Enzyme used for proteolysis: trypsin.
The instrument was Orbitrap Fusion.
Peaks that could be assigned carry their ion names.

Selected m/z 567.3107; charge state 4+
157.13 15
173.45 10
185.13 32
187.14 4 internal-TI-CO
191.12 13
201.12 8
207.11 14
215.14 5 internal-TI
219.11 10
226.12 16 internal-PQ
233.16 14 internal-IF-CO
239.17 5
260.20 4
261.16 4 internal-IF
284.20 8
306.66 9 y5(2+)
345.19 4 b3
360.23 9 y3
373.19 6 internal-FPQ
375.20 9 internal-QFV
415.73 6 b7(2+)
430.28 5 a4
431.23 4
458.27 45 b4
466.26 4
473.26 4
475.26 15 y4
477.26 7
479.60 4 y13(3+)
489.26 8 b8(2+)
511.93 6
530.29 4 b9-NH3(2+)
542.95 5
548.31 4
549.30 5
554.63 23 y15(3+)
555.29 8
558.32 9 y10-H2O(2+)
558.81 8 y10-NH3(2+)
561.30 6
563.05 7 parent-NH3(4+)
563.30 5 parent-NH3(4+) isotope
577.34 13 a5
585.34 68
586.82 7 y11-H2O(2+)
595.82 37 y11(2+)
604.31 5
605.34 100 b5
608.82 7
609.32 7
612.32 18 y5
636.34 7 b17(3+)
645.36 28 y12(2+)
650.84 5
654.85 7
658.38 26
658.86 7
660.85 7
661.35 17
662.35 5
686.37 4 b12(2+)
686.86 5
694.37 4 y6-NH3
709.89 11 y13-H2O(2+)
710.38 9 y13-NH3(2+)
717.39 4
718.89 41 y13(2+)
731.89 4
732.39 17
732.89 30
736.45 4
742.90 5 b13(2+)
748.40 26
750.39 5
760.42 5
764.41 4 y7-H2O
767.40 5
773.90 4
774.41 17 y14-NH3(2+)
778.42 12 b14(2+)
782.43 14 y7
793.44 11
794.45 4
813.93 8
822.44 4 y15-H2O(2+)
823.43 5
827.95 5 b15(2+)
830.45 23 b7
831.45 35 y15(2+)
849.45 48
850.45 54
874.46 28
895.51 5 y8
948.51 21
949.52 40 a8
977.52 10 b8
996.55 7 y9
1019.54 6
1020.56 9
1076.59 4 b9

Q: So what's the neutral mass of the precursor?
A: 2265.214 Da, the result of (m/z minus 1.00728) times 4.

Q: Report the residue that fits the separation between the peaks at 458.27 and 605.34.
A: The separation is 147.07, consistent with phenylalanine (F) at residue mass 147.07.

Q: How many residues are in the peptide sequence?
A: Its length is 20 residues.

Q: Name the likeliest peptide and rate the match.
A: RSTIFPQFVGHTIAVHDGRK
Reliability: high
Likely co-fragmented peptide: LAVTYPEIAR, charge 2, m/z 566.82; its peaks: b2 = 185.13 | b3 = 284.20 | b5 = 548.31 | y5 = 585.34 | y6 = 748.40 | y7 = 849.45 | y8 = 948.51